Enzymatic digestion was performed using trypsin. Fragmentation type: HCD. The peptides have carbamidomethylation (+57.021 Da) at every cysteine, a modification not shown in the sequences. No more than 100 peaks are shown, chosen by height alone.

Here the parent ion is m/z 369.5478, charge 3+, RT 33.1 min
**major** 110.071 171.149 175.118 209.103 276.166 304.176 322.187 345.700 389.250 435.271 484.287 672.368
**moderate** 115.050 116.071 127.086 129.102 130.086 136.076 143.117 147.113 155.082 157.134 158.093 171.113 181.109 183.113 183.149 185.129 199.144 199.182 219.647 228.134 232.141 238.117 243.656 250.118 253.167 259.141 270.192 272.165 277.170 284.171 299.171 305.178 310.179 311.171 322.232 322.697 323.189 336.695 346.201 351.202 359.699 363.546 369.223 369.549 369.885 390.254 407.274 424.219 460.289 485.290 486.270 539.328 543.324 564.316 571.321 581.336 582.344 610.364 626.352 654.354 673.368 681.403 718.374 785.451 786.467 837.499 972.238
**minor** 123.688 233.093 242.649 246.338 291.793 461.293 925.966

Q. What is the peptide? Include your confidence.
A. HALLET(-h2o)ALTR
Probability correct: 90%

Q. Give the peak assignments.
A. 276.166 [y2+], 209.103 [b2+], 322.187 [b3+], 110.071 [imm(H)], 389.250 [y3+], 304.176 [b3-H2O+], 435.271 [b4+], 175.118 [y1+], 672.368 [y6+], 564.316 [b5+], 654.354 [y6-H2O+], 181.109 [a2+], 460.289 [y4+], 259.141 [y2-NH3+], 157.134 [internal AL-CO], 785.451 [y7+], 185.129 [internal AL], 673.368 [y6+ isotope], 543.324 [y5+], 369.549 [precursor+++], 363.546 [precursor-H2O+++], 305.178 [b3-H2O+ isotope], 323.189 [b3+ isotope], 369.885 [precursor+++ isotope], 277.170 [y2+ isotope], 359.699 [b7++], 155.082 [internal T(-h2o)A], 390.254 [y3+ isotope], 127.086 [internal T(-h2o)A-CO], 272.165 [y5++], 158.093 [y1-NH3+], 407.274 [a4+], 461.293 [y4+ isotope]

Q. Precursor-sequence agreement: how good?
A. Using the theoretical m/z of 369.5487, one obtains an error of -2.5 ppm.

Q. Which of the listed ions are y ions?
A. y1, y2, y3, y4, y5, y6 and y7.

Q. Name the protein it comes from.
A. Sideroflexin-5 (SFXN5, Q8TD22, Homo sapiens), residues 247 to 256 (shared; other genes: 1).

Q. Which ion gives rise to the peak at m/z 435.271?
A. For m/z 435.271, the assignment is b4+: the first 4 residues (HALL), charge 1+.